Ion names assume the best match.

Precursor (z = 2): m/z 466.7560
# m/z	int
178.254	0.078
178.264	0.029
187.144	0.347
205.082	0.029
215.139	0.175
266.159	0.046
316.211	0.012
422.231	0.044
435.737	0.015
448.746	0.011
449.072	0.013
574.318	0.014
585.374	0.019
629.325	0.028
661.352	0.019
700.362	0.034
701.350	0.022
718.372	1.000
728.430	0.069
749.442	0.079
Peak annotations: 187.144 -> a2 | 205.082 -> y2 | 215.139 -> b2 | 422.231 -> b8^2+ | 574.318 -> y5 | 661.352 -> y6 | 700.362 -> y7-H2O | 701.350 -> y7-NH3 | 718.372 -> y7 | 728.430 -> b7
Best match: TIGSKLQDA, confident
PTMs: none
Chemical formula: C39H69N11O15
Theoretical neutral mass: 931.4975 Da
Bonds covered: 5 of 8
Taxon: Homo sapiens

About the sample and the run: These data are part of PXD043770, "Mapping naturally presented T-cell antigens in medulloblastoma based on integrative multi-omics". Origin (species): Homo sapiens. Sample details: material: brain tumor tissue; clinical group: medulloblastoma; extract: HLA class I immunoprecipitation (W6/32). The peptides were analyzed without enzymatic digestion. Instrument: Orbitrap Fusion Lumos, CID.